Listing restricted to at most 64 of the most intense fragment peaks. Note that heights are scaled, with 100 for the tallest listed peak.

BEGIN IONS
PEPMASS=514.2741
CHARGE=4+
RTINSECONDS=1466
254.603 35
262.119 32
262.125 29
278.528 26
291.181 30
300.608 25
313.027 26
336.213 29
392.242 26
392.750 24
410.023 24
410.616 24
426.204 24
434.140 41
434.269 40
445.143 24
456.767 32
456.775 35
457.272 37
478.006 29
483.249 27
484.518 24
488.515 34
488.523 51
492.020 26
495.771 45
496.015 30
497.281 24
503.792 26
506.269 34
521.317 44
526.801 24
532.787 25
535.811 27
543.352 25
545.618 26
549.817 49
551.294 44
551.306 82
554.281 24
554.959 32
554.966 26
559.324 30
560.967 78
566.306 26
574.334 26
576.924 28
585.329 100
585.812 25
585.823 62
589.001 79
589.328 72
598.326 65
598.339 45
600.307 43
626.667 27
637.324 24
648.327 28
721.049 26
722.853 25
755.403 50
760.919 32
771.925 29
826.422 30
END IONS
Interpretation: GRKKEALEWAMKNHLWG (90%)
Mods: none | Molecular formula: C93H144N28O23S | Explained intensity: 16% | Bonds covered: 6 of 16 | From protein: Protein transport protein Sec16B (Sec16b, Q91XT4) | Species: Mus musculus | Observed mass: 2053.067 Da | Residues the ladder does not order: G1-L7, M11-N13, H14-L15, W16-G17
Peak annotations: 585.329 b10²⁺, 598.326 b15³⁺, 549.817 b9²⁺, 262.119 y2, 456.767 b8²⁺, 291.181 b5-H2O²⁺, 771.925 b13²⁺, 392.242 b7²⁺

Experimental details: The sample originates from Mus musculus. Experimental condition: material: liver; extract: endogenous peptide extract. Data were acquired on peptides that had not been treated with a protease. Data acquired on timsTOF HT.